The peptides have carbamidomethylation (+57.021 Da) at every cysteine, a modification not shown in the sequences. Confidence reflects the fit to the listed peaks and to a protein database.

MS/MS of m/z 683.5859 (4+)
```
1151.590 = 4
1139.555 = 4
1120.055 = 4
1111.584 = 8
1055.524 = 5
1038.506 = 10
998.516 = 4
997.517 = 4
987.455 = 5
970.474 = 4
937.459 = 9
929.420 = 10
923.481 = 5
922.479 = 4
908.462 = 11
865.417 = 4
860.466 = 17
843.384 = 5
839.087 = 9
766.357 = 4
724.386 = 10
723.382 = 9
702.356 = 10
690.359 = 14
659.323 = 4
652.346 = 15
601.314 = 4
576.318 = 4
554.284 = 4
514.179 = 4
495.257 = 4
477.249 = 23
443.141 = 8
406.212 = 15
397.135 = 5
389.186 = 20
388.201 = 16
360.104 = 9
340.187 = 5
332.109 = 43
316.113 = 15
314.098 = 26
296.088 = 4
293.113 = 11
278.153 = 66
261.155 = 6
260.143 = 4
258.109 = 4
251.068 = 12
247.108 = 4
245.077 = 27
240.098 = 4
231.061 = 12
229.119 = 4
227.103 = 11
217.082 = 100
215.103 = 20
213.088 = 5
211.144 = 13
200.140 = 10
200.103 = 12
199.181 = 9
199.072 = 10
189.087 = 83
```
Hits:
* TDDEAVEREEEAIRLDGLNVAQMK, probability 90%
PTMs: none
Matched intensity: 67%
Bonds covered: 9 of 23
Measured neutral mass: 2730.314 Da
Residues the ladder does not order: T1-D2, E4-R8, E9-D16, G17-L18, M23-K24
Peak labels:
  278.153 y2
  406.212 y3
  477.249 y4
  576.318 y5
  690.359 y6
  860.466 y8
  908.462 y16^2
  839.087 y22^3
  217.082 b2
  332.109 b3
  260.143 y2-18
  388.201 y3-18
  389.186 y3-17
  199.072 b2-18
  314.098 b3-18
  443.141 b4-18
  514.179 b5-18
  189.087 a2
  200.103 internal-AQ
  229.119 internal-VE
  231.061 internal-DD
  245.077 internal-DE
  316.113 internal-DEA
  360.104 internal-DDE

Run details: Enzymatic digestion was performed using trypsin. Instrument of acquisition: Q Exactive.